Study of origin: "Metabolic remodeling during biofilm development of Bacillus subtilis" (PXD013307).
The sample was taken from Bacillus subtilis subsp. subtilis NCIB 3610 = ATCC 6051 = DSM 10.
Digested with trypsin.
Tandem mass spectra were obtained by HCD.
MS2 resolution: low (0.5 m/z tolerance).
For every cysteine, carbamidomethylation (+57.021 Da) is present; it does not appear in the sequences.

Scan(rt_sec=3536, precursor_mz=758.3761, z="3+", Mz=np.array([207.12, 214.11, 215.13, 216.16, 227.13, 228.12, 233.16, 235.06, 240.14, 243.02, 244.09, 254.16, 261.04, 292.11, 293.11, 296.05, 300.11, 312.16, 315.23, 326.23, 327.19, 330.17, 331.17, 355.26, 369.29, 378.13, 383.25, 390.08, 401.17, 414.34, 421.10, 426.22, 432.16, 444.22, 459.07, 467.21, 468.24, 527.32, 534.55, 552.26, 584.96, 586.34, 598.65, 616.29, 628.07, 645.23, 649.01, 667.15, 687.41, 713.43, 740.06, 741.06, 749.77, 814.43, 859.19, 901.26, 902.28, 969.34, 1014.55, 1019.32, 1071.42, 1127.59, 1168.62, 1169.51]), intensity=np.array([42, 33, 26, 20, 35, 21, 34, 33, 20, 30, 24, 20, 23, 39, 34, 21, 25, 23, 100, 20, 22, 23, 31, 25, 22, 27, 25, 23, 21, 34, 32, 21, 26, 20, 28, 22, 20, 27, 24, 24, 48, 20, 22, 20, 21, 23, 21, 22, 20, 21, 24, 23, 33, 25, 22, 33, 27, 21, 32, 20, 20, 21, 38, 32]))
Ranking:
1) NVLSALNDDYPGLSFDTIYR | very strong, 99%
Theoretical neutral mass: 2272.1012 Da
Precursor error: +2.3 ppm
Cleavages seen: 8 of 19
Protein match: Zinc-specific metallo-regulatory protein (zur, P54479)
Taxon: Bacillus subtilis
Order taken from the database: N1-V2, A5-Y10, P11-G12, F15-D16, T17-R20
Labelled peaks:
ion	m/z
y4	552.26
y6	814.43
y7	901.26
y8	1014.55
y10	1168.62
y10^2+	584.96
b2	214.11
b3	327.19
b4	414.34
b5-H2O	467.21
y10 iso1	1169.51